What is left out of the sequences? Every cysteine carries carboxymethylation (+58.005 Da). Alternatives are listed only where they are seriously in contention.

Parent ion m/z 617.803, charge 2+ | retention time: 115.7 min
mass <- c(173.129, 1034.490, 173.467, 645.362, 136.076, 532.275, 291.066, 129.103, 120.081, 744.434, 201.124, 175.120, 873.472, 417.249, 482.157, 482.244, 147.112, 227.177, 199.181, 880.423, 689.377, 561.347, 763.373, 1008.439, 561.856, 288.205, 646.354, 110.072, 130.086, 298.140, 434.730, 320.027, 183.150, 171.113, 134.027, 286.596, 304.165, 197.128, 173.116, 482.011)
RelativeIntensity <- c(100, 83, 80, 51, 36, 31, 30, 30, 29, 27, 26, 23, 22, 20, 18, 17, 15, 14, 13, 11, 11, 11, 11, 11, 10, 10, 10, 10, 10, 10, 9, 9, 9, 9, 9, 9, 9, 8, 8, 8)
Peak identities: 175.120 is y1 +R | 304.165 is y2 +E | 417.249 is y3 +L | 532.275 is y4 +D | 645.362 is y5 +L | 744.434 is y6 +V | 873.472 is y7 +E | 1034.490 is y8 +C | 201.124 is b2 +SI | 173.129 is a2 | 291.066 is internal CE
Leading candidate: SICEVLDLER
How sure: very strong
Modifications: only the fixed ones
Elemental formula: C51H87N13O20S

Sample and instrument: Material from Homo sapiens was analysed. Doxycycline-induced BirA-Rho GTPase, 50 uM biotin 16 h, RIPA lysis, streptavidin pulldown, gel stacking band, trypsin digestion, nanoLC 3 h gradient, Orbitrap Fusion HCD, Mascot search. Experimental condition: material: immortalized podocytes, streptavidin pulldown; treatment: BioID bait Cdc42; genotype: wild type. The protein sample was treated with trypsin for digestion. Measured on Orbitrap Fusion.